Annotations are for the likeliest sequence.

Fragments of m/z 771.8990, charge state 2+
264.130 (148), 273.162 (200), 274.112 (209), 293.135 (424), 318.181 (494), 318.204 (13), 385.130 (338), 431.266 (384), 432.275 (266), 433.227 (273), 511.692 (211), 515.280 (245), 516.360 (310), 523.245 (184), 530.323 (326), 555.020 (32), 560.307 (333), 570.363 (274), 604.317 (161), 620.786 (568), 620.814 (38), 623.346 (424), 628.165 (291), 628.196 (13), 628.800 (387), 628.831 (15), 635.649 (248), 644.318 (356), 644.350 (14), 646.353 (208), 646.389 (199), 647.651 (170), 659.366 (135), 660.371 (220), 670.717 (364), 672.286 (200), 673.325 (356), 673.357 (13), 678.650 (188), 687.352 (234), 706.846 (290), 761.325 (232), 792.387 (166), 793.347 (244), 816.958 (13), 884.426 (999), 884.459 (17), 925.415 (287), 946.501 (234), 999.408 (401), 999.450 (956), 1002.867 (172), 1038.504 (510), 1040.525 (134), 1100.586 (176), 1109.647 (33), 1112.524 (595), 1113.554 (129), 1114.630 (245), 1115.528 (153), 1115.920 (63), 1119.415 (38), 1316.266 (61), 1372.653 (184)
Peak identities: 884.426 y7 | 999.450 y8 | 1112.524 y9 | 318.181 b3 | 431.266 b4 | 673.325 y5 | 1100.586 b10-H2O | 604.317 y10-H2O²⁺ | 659.366 b6
Possible identities: {"VAFLLDNPTFYSR": 0.90}
Mods: none | Calculated monoisotopic mass: 1541.7878 Da | Matched intensity: 27% | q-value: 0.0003 | From protein: Intraflagellar transport protein 70A2 (Ift70a2, A2AKQ8) | Residues: 101-113 | Observed mass: 1541.783 Da

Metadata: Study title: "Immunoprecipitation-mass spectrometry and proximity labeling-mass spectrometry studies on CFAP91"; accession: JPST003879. Sample from Mus musculus. Recorded for this sample: method: nanoLC-MS/MS, timsTOF Pro. Proteolysis: trypsin.